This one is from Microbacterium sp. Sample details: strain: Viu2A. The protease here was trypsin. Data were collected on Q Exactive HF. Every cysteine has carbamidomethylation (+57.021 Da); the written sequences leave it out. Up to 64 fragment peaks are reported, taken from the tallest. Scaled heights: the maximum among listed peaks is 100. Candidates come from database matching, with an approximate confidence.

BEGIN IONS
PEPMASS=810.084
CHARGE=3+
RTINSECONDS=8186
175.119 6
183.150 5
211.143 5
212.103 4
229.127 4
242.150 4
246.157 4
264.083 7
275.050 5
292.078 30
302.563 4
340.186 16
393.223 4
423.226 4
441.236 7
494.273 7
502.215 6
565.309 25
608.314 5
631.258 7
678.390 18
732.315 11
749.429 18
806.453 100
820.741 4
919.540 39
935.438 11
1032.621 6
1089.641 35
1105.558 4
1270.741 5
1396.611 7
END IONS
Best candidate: MCPIETPEGPNIGLIGALATFAR
Confidence: 99%
Matched intensity: 90%
Bond coverage: 15 of 22
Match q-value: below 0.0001
Stretches of unproven order: M1-C2, P3-I4, P7-I12
Fragment matches:
175.119	y1
183.150	PI-CO internal
211.143	PI internal
212.103	PN internal
229.127	y2-NH3
242.150	IGA internal
246.157	y2
264.083	a2
292.078	b2
340.186	PIE internal
393.223	y3
441.236	PIET internal
494.273	y4
502.215	b4
565.309	y5
631.258	b5
678.390	y6
732.315	b6
749.429	y7
806.453	y8
919.540	y9
1032.621	y10
1089.641	y11
1396.611	b13